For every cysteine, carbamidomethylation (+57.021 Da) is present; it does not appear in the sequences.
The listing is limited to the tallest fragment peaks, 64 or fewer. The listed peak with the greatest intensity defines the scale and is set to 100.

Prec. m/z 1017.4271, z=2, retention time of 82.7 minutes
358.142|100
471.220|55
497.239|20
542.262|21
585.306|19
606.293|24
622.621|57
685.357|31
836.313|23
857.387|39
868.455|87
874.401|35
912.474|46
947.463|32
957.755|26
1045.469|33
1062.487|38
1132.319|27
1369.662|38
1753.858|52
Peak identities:
ion	m/z
b3	358.142
b4	471.220
b5	542.262
b8	874.401
y7-H3PO4	836.313
y9-H3PO4	1062.487
b8-NH3	857.387
Best hit: NENLAANFLLS(+79.97)QNFDDE [0.90]
Formula: C84H125N22O35P
Explained intensity: 39%
Organism: Homo sapiens
Precursor neutral mass: 2032.840 Da
Order not shown by the fragments: N1-N3, A6-F8, L9-E17

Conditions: The sample was prepared from Homo sapiens. Recorded for this sample: strain: HL-60; material: acute myeloid leukaemia cell line cells; health: acute myeloid leukaemia; treatment: cytarabine; dose: 2 µM; time: 6 h; extract: phosphopeptide enrichment (TiO2). The enzyme used for digestion was trypsin. Instrument of acquisition: Q Exactive.